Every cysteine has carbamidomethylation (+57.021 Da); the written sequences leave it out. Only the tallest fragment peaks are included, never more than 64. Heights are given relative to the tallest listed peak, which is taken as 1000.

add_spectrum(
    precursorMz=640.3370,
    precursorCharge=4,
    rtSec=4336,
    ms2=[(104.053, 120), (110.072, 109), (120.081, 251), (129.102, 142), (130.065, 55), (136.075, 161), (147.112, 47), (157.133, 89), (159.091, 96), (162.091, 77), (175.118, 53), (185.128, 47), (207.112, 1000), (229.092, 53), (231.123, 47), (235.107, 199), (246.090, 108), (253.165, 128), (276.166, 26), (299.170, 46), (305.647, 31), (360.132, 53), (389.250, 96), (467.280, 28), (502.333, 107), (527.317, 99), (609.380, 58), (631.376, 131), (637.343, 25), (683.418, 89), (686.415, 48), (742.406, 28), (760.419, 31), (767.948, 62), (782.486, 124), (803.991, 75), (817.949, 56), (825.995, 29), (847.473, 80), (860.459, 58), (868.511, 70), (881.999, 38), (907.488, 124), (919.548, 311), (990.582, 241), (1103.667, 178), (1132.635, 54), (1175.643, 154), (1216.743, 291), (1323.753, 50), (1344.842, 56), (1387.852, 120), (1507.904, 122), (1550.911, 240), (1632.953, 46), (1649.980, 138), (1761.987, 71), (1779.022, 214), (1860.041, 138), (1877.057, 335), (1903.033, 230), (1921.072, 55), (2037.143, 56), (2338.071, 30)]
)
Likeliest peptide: no reliable match
Measured neutral mass: 2557.319 Da

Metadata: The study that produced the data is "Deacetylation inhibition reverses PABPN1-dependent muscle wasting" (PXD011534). The origin of the sample is Mus musculus. Recorded for this sample: genotype: PABPN1 knockdown (shRNA); extract: acetyl-lysine peptide enrichment. Digested with trypsin. The data come from Q Exactive.